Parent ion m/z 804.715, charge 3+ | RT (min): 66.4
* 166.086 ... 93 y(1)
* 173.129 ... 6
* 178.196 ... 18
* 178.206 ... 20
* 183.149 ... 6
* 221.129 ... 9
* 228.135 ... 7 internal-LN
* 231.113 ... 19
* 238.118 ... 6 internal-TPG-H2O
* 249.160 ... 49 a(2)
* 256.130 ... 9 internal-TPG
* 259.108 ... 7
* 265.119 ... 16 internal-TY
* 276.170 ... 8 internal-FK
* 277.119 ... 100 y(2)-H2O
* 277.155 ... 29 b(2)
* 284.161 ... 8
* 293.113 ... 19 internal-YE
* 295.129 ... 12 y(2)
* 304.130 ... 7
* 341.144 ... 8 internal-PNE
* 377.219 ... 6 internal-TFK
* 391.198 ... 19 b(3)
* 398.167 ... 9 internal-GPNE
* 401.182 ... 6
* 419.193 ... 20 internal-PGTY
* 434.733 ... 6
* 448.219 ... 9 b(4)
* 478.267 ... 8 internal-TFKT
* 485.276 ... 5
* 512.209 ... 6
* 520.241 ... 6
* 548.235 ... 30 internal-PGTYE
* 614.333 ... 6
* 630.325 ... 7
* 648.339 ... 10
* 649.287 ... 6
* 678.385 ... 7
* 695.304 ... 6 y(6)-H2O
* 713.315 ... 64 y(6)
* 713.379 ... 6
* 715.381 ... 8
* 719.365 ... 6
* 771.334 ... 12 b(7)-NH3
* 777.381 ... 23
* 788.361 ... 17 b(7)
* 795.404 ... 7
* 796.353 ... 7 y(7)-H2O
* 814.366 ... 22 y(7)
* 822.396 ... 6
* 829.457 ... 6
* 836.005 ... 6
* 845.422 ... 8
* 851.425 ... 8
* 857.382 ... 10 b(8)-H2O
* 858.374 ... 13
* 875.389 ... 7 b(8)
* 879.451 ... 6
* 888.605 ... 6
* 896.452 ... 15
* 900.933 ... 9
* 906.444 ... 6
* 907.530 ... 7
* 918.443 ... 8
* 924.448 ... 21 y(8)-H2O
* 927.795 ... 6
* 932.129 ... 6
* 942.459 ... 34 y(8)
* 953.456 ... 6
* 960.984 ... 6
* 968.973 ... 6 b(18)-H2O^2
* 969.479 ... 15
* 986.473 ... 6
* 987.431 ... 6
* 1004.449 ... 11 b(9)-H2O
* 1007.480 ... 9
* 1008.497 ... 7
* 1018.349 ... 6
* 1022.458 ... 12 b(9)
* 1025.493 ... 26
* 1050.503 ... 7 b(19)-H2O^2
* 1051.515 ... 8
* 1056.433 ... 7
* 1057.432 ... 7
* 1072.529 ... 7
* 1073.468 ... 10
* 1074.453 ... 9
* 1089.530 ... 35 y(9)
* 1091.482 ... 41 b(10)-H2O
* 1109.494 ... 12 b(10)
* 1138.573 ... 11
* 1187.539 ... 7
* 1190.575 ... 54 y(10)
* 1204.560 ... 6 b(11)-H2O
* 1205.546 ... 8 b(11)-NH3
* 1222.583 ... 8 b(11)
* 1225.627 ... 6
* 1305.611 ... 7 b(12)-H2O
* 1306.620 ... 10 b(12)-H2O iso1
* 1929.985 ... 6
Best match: YLNGPNESFSITFKTPGTYEF
Reliability: 0.99
Intensity explained: 64%
Bonds covered: 14 of 20
Protein match: Plastocyanin, chloroplastic (PETE, Q9SXW9)
Protein's organism: Physcomitrium patens
Precursor neutral mass: 2411.123 Da

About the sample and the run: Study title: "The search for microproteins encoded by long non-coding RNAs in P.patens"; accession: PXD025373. Species: Physcomitrium patens. These peptides were analyzed without prior protease digestion. Data were collected with HCD fragmentation on Q Exactive HF.